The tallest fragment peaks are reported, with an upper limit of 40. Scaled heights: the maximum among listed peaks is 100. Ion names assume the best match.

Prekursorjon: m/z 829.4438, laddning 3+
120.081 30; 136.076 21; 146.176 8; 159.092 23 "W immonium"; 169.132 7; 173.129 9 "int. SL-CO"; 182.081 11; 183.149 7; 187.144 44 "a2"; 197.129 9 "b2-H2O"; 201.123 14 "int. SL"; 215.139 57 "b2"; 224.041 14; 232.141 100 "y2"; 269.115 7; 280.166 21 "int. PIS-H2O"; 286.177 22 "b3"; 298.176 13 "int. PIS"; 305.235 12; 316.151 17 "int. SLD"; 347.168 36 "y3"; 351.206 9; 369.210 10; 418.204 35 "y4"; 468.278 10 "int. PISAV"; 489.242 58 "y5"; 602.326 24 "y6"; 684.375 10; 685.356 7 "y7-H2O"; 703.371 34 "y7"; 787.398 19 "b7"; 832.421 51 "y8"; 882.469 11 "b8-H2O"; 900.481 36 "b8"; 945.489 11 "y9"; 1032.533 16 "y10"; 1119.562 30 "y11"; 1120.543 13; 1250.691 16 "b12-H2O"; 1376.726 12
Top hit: TLAWSLDIPISAVSSLETLAAN(deam)GR - high, 99%
Molecular formula: C110H180N28O37
Monoisotopic mass: 2485.3064 Da
Mass error: +1.3 ppm
Bonds covered: 14 of 23
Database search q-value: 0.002
Organism: Bacillus subtilis
Measured neutral mass: 2485.310 Da
Residues whose order the peaks leave open: T1-L2, W4-D7, P9-V13, G23-R24

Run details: The material is from Bacillus subtilis subsp. subtilis str. 168. Experimental condition: strain: 168. Digestion: trypsin. Which instrument? Q Exactive.